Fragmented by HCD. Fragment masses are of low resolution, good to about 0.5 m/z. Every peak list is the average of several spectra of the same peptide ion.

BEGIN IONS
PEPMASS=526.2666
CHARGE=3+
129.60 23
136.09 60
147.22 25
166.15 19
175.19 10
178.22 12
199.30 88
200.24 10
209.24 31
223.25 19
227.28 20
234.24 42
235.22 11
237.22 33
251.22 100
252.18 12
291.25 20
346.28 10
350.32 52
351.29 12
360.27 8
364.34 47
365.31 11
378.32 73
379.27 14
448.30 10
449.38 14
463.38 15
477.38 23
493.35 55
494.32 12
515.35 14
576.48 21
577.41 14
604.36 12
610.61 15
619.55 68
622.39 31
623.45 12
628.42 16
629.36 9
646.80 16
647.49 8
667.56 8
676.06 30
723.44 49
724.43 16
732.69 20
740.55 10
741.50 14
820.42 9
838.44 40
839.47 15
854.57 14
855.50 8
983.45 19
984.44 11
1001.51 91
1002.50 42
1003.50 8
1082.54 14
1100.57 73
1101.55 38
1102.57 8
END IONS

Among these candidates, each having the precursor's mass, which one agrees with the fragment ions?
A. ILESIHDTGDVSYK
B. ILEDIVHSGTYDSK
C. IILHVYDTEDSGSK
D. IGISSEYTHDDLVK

IILHVYDTEDSGSK (C). Compare the matched b and y ions: 5 for A, 8 for B, 17 for C and 5 for D.

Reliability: confident, 99%
Assignments: 136.09 Y immonium; 147.22 y1; 199.30 a2; 209.24 b2-H2O; 227.28 b2; 234.24 y2; 291.25 y3; 360.27 y4-H2O; 378.32 y4; 379.27 y4 iso1; 449.38 a4; 477.38 b4; 493.35 y5; 494.32 y5 iso1; 576.48 b5; 604.36 y6-H2O; 619.55 y11(2+); 622.39 y6; 623.45 y6 iso1; 676.06 y12(2+); 723.44 y7; 724.43 y7 iso1; 732.69 y13(2+); 820.42 y8-H2O; 838.44 y8; 839.47 y8 iso1; 854.57 b7; 855.50 b7 iso1; 983.45 y9-H2O; 984.44 y9-H2O iso1; 1001.51 y9; 1002.50 y9 iso1; 1082.54 y10-H2O; 1100.57 y10; 1101.55 y10 iso1